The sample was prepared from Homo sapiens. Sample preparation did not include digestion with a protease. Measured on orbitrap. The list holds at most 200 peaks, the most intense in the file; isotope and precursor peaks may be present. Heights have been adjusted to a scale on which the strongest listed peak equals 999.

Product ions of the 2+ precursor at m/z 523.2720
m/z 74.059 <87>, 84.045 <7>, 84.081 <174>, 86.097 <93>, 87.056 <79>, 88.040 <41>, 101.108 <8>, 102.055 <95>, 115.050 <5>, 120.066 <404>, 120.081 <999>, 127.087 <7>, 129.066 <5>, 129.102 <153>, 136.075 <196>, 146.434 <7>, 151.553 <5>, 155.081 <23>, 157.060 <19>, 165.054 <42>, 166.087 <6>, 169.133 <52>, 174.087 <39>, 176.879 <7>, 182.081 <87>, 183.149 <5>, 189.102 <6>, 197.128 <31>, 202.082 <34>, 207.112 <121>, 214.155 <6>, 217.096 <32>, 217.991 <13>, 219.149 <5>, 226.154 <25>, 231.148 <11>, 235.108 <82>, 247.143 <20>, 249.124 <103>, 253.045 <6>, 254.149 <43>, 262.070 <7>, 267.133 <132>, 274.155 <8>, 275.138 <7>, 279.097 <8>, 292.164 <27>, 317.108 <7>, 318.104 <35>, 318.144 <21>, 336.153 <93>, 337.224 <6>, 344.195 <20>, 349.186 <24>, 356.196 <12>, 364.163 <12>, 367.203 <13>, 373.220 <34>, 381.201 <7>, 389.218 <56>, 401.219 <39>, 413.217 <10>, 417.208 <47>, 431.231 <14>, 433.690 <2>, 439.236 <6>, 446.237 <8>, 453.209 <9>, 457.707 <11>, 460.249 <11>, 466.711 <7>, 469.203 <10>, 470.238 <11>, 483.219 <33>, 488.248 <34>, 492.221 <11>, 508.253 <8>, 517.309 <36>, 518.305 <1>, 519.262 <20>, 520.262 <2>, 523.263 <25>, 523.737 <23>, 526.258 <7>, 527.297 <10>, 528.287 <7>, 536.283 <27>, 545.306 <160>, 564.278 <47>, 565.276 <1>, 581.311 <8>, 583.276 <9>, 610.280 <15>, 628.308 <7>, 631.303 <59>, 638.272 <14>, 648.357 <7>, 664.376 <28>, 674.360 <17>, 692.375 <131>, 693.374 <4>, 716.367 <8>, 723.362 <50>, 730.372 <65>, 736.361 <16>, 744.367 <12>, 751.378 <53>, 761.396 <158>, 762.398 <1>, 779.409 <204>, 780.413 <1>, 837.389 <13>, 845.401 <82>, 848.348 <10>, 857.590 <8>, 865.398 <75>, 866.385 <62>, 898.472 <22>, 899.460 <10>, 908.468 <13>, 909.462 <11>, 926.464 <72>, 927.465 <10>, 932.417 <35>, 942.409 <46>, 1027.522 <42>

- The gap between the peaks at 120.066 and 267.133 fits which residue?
  The gap amounts to 147.067; the matching residue is phenylalanine (F) at residue mass 147.068.

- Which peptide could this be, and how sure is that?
  1. KYGPVFSFT - 0.99

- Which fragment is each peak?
  * 120.066 = y1
* 267.133 = y2
* 292.164 = b2
* 349.186 = b3
* 446.237 = b4
* 545.306 = b5
* 692.375 = b6
* 779.409 = b7
* 102.055 = y1-18
* 249.124 = y2-18
* 336.153 = y3-18
* 483.219 = y4-18
* 736.361 = y7-18
* 274.155 = b2-18
* 275.138 = b2-17
* 527.297 = b5-18
* 674.360 = b6-18
* 761.396 = b7-18
* 381.201 = b7-18^2+
* 908.468 = b8-18
* 101.108 = a1
* 517.309 = a5
* 664.376 = a6
* 127.087 = int GP-28
* 155.081 = int GP
* 169.133 = int PV-28
* 197.128 = int PV
* 207.112 = int FS-28
* 217.096 = int FS-18
* 219.149 = int VF-28
* 235.108 = int FS
* 247.143 = int VF
* 254.149 = int GPV
* 318.144 = int YGP
* 344.195 = int PVF
* 401.219 = int GPVF
* 417.208 = int YGPV
* 431.231 = int PVFS
* 74.059 = immonium T
* 84.081 = immonium K-17
* 120.081 = immonium F
* 136.075 = immonium Y
* 693.374 = b6 M+1
* 762.398 = b7-18 M+1
* 780.413 = b7 M+1

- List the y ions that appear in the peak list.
  y1 and y2.

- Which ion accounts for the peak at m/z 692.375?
  m/z: 692.375 | Ion: b6 | Description: the first 6 residues (KYGPVF), charge 1+